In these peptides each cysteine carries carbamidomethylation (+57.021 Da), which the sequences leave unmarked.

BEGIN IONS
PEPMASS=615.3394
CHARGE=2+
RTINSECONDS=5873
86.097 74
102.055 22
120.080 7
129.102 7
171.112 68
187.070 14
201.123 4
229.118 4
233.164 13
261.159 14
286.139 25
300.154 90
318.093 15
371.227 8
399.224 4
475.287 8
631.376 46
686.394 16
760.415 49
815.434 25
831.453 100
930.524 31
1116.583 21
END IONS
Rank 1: LGEVAEGVNTLK, 50%; alternatively LGEVAEGVNTIK, 50%
Measured neutral mass: 1228.664 Da
Ions assigned (first sequence):
475.287 → y4
631.376 → y6
760.415 → y7
831.453 → y8
930.524 → y9
1116.583 → y11
171.112 → b2
300.154 → b3
399.224 → b4
129.102 → y1-H2O
371.227 → a4
187.070 → internal GE
201.123 → internal EV-CO
229.118 → internal EV
286.139 → internal GEV
86.097 → L/I immonium
102.055 → E immonium

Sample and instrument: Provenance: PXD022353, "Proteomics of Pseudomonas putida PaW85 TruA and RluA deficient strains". This sample is of Pseudomonas putida KT2440 origin. Conditions of this sample: strain: PaW85 (KT2440 isogenic); material: whole cells; genotype: truA deletion; medium: M9 glucose + casamino acids; time: mid-log phase. Digestion of the proteins employed trypsin. Measured on LTQ Orbitrap XL.